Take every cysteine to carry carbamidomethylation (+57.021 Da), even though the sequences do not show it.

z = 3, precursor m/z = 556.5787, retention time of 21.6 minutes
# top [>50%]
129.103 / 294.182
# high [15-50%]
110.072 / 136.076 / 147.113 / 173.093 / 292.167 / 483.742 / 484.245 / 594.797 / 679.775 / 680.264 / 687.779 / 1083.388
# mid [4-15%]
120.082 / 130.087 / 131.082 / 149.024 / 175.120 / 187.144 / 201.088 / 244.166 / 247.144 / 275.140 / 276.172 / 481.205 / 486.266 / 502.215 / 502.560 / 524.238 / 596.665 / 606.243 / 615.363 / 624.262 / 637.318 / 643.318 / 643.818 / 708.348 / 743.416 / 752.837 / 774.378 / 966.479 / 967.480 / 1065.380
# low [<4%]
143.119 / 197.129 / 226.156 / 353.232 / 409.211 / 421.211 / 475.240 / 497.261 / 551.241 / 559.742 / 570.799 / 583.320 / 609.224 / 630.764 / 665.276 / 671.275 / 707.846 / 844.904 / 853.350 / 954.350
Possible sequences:
1. YKEEN[+0.9840]NDHLDDFK 0.80
2. YKEENN[+0.9840]DHLDDFK 0.20
Protein match: Ubiquitin carboxyl-terminal hydrolase 8 (USP8, P40818)
Species: Homo sapiens
Neutral mass: 1666.714 Da
Assigned peaks for the first candidate:
y1-H2O	129.103
y2	294.182
imm. Y	136.076
y1	147.113
y11-NH3^2+	680.264
b11^2+	687.779
y11-H2O^2+	679.775
imm. H	110.072
b2	292.167
KEEN[+0.9840] internal	502.215
y1-NH3	130.087
y12^2+	752.837
imm. F	120.082
DHLD internal	481.205
y6	774.378
y4	524.238
y5	637.318
y2-H2O	276.172
b2-NH3	275.140
y10^2+	624.262
b3	421.211
y3	409.211
y9^2+	559.742
b5	665.276

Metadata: The sample material stems from Homo sapiens. Proteins were subjected to digestion with trypsin. Fragmented using HCD.